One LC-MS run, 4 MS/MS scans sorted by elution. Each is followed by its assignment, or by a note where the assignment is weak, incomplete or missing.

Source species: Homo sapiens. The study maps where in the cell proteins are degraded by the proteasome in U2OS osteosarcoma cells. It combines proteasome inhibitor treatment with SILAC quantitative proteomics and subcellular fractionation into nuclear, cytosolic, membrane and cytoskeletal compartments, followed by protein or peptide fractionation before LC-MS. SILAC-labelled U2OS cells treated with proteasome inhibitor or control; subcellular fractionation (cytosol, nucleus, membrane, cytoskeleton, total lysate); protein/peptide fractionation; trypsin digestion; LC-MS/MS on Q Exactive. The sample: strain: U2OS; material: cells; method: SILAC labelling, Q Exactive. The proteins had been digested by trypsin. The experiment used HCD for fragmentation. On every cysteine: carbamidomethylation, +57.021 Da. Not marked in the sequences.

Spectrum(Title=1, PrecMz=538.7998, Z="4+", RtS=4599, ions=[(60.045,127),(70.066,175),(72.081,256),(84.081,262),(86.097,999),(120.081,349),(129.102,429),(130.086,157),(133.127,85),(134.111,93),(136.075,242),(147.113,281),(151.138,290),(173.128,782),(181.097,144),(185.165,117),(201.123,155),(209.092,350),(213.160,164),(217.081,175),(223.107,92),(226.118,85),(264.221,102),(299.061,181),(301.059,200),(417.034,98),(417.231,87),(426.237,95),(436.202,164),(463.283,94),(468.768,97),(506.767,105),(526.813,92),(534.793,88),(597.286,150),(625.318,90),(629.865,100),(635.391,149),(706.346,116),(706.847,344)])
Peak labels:
* 72.081 = Imm-V
* 84.081 = Imm-K-NH3
* 86.097 = Imm-L/I
* 120.081 = b(2)-NH3++
* 129.102 = y(1)-H2O
* 130.086 = y(1)-NH3
* 136.075 = Imm-Y
* 147.113 = y(1)
* 468.768 = b(8)-NH3++
* 526.813 = b(9)++
* 597.286 = y(5)
Proposed peptide: VRDKLNNLVLFDKATYDK 60%
Observed mass: 2151.170 Da

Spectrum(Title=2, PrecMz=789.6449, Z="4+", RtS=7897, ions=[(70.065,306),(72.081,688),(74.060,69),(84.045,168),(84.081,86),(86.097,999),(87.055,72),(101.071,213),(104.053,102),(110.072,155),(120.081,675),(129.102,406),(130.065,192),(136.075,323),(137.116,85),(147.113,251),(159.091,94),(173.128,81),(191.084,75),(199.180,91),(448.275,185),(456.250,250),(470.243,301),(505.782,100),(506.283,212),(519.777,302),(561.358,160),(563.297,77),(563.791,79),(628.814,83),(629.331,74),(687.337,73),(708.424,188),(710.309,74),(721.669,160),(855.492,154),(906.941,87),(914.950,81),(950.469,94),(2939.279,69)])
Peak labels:
* 70.065 = Imm-P
* 72.081 = Imm-V
* 74.060 = y(1)++
* 84.045 = Imm-Q-NH3
* 84.081 = Imm-K-NH3
* 86.097 = Imm-L/I
* 87.055 = Imm-N
* 101.071 = Imm-Q
* 104.053 = Imm-M
* 110.072 = Imm-H
* 120.081 = Imm-F
* 129.102 = y(1)-H2O
* 136.075 = Imm-Y
* 147.113 = y(1)
* 159.091 = Imm-W
* 448.275 = y(4)
* 470.243 = b(8)++
* 519.777 = b(9)++
* 561.358 = y(5)
* 563.297 = b(10)++
* 628.814 = b(11)++
* 708.424 = y(6)
* 855.492 = y(7)
* 906.941 = b(17)++
* 914.950 = y(17)++
* 950.469 = y(18)++
Proposed peptide: LKHYGPGWVSMANAGKDTN(deam)GSQFFITTVK 80%; or LKHYGPGWVSMANAGKDTNGSQ(deam)FFITTVK 5%
Taxon: Homo sapiens; Observed mass: 3154.550 Da

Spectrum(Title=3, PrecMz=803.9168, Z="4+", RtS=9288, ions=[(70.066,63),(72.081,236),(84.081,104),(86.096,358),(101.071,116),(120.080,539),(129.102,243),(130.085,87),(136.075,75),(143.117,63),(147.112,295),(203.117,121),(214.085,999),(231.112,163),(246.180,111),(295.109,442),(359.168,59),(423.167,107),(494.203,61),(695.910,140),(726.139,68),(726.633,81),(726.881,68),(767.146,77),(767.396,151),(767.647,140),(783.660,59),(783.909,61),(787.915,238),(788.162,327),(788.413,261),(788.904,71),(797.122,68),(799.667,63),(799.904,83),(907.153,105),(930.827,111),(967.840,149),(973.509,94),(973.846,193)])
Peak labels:
* 70.066 = Imm-P
* 72.081 = Imm-V
* 84.081 = Imm-K-NH3
* 86.096 = Imm-L/I
* 101.071 = Imm-Q
* 120.080 = Imm-F
* 129.102 = y(1)-H2O
* 130.085 = y(1)-NH3
* 136.075 = Imm-Y
* 147.112 = y(1)
* 231.112 = b(2)-CH4SO
* 246.180 = y(2)
* 295.109 = b(2)
* 359.168 = b(3)-CH4SO
* 423.167 = b(3)
* 494.203 = b(4)
* 695.910 = y(12)++
* 767.146 = y(26)++++
* 767.396 = y(26)++++ isotope
* 767.647 = y(26)++++ 2nd isotope
* 787.915 = prec-CH4SO++++
* 788.162 = prec-CH4SO++++ isotope
* 788.413 = prec-CH4SO++++ 2nd isotope
* 907.153 = y(23)+++
* 930.827 = y(24)+++
* 973.509 = y(25)+++
* 973.846 = y(25)+++ isotope
Proposed peptide: FM(ox)QASEDLLKEHYVDLKDRPFFAGLVK 60%
Observed mass: 3211.638 Da

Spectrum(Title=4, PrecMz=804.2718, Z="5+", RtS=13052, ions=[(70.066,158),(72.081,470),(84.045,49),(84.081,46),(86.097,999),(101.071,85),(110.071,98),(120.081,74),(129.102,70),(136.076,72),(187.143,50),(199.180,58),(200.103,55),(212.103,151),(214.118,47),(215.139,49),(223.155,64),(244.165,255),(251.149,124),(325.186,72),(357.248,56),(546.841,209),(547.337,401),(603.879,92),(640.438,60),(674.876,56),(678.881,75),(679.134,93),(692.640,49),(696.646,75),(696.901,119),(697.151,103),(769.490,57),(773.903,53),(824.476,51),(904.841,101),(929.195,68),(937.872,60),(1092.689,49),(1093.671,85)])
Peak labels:
* 70.066 = Imm-P
* 72.081 = Imm-V
* 84.045 = Imm-E-H2O
* 84.081 = Imm-K-NH3
* 86.097 = Imm-L/I
* 101.071 = Imm-Q
* 110.071 = Imm-H
* 129.102 = y(1)-H2O
* 187.143 = int(TI-CO)
* 200.103 = int(AQ)
* 212.103 = int(PN)
* 214.118 = int(GGV)
* 215.139 = int(TI)
* 223.155 = a(2)
* 244.165 = y(2)
* 251.149 = b(2)
* 325.186 = int(LPN)
* 357.248 = y(3)
* 547.337 = y(10)++
* 603.879 = y(11)++
* 640.438 = y(6)
* 769.490 = y(7)
* 773.903 = b(13)++
* 904.841 = b(25)+++
* 937.872 = b(26)+++
* 1093.671 = y(10)
Proposed peptide: HLQLAIRNDEELNKLLGKVTIAQGGVLPNIQ(deam)AVLLPK 50%; or HLQLAIRNDEELNKLLGKVTIAQGGVLPN(deam)IQAVLLPK 20%; or HLQLAIRNDEELNKLLGKVTIAQGGVLPNIQAVLLPK picked at isotope +1 5%; or HLQLAIRNDEELNKLLGKVTIAQ(deam)GGVLPNIQAVLLPK 5%
Observed mass: 4016.323 Da